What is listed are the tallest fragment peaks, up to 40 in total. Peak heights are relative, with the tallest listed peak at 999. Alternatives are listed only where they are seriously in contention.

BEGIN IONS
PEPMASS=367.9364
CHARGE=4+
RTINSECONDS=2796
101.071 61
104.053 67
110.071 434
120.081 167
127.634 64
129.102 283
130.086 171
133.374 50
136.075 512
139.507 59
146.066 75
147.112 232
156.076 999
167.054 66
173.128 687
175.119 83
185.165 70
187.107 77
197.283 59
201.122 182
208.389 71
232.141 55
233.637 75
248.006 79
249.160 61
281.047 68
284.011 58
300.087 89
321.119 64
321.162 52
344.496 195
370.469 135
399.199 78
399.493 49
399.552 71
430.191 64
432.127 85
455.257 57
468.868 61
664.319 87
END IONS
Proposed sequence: SLNDVYLHQHDK - 65% or another sequence or form - 35%
Labelled peaks: 173.128: a2, 136.075: immonium Y, 110.071: immonium H, 129.102: y1-H2O, 147.112: y1, 201.122: b2, 130.086: y1-NH3, 664.319: y5, 399.199: y3, 430.191: b4, 101.071: immonium Q

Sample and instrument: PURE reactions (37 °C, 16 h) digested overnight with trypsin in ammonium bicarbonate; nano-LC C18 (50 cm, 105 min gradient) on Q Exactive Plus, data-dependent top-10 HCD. Conditions of this sample: material: cell-free expression reaction (PURE system); time: 16 h at 37 °C; extract: tryptic digest. The digest was prepared with trypsin.